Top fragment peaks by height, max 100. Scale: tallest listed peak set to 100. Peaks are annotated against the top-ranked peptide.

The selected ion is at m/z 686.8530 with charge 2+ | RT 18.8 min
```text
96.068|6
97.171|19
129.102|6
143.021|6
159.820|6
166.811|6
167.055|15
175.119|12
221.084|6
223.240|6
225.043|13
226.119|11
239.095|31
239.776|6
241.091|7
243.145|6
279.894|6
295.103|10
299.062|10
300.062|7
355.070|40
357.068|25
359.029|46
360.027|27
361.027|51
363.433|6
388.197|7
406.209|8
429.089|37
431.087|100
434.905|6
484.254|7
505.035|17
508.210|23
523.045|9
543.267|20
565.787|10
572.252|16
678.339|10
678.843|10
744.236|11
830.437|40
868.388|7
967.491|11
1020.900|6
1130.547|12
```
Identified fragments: 175.119 y1 +R, 830.437 y7, 967.491 y8 +H, 484.254 y8++, 565.787 y9++ +Y, 243.145 b2 +NK, 406.209 b3 +Y, 543.267 b4 +H, 226.119 b2-NH3, 388.197 b3-H2O, 678.339 precursor-NH3++, 678.843 precursor-NH3++ M+1
Call: NKYHPEDSVKR - 90%
Explained intensity: 20%; Cleavages seen: 4 of 10; Species: Drosophila melanogaster; Measured neutral mass: 1371.691 Da; Order not shown by the fragments: N1-K2, P5-K10

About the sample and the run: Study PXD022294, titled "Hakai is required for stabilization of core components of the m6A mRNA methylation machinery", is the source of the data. Derived from Drosophila melanogaster. Conditions of this sample: strain: S2R+; material: cells; genotype: control knockdown (lacZ dsRNA). enzyme=trypsin. Mass spectrometer Q Exactive Plus, fragmentation HCD.